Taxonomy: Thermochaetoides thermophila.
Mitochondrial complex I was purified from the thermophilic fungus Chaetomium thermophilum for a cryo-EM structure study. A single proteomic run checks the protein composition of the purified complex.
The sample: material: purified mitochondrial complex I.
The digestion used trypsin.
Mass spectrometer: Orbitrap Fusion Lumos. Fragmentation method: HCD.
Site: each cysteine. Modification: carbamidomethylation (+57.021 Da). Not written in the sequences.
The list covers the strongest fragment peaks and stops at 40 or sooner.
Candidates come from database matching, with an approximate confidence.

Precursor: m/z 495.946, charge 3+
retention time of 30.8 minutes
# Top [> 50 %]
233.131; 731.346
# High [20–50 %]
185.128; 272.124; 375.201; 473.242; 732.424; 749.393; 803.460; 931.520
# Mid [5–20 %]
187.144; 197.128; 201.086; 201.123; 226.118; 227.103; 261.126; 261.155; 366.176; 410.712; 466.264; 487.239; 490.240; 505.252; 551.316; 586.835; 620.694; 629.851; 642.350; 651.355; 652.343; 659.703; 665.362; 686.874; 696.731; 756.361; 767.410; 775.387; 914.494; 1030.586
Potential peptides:
1. LAEAAVQAAAKDSLK - 0.99
Elemental formula: C64H112N18O22 | Matched intensity: 34% | Backbone bonds with an ion: 8 of 14 | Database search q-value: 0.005 | Protein: tRNA-intron lyase (CTHT_0069270, G0SHA1) | Taxon: Chaetomium thermophilum
Ion assignments:
  185.13 b2
  272.12 internal-AEA
  466.26 y9^2
  551.32 y11^2
  586.84 y12^2
  642.35 y13-H2O^2
  651.36 y13^2
  665.36 b7-H2O
  686.87 y14^2
  732.42 y7
  803.46 y8
  914.49 y9-NH3
  931.52 y9
  1030.59 y10